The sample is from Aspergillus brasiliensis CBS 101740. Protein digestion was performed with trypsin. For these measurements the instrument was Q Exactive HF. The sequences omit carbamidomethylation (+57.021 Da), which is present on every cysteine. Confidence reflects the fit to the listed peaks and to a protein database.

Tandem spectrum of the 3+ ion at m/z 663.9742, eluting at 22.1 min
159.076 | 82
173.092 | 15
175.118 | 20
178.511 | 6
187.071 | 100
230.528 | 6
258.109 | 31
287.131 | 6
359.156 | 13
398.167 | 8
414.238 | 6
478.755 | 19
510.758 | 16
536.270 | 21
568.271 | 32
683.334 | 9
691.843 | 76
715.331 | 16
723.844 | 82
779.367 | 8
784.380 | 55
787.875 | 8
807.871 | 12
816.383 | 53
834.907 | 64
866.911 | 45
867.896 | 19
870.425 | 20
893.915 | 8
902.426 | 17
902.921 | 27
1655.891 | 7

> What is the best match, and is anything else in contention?
DAATGQPVDDRHYIM(+15.99)ER, probability 99%

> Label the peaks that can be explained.
b2 187.071 | y11++ 723.844 | a2 159.076 | y11-CH4SO++ 691.843 | y14-CH4SO++ 834.907 | y13-CH4SO++ 784.380 | y13++ 816.383 | y14++ 866.911 | y8++ 568.271 | b3 258.109 | y15++ iso1 902.921 | y8-CH4SO++ 536.270 | y1 175.118 | y15-CH4SO++ 870.425 | y7-CH4SO++ 478.755 | y15++ 902.426 | y7++ 510.758 | y11-NH3++ 715.331 | int(AT) 173.092 | b4 359.156 | y13-NH3++ 807.871 | y12++ 787.875 | y12-NH3++ 779.367 | y15-NH3++ 893.915 | b5-H2O 398.167 | y2-NH3 287.131

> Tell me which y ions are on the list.
y1, y7, y8, y11, y12, y13, y14 and y15.

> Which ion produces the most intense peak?
That peak, m/z 187.071, is b2: the first 2 residues (DA), charge 1+.